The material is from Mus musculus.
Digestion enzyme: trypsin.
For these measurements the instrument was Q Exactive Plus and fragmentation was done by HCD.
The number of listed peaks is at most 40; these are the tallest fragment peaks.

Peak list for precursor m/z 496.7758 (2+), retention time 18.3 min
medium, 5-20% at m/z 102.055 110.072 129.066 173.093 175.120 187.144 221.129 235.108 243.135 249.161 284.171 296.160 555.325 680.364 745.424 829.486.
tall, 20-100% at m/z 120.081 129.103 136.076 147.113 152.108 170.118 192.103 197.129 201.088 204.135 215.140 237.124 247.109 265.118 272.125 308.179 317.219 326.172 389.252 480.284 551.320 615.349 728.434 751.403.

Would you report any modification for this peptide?
Yes, the peptide bears hydroxyisobutyrylation on K6.

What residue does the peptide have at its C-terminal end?
Arginine (R).

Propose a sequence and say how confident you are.
YTLPEK[hydroxyisobutyryl]R
ID confidence: 90%

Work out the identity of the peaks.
{"Imm-E": 102.055, "Imm-Y": 136.076, "y(1)": 175.120, "a(2)": 237.124, "b(2)-H2O": 247.109, "b(2)": 265.118, "y(4)^2": 308.179, "y(2)": 389.252, "y(4)": 615.349, "y(5)": 728.434, "y(6)": 829.486}

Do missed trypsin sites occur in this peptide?
Zero.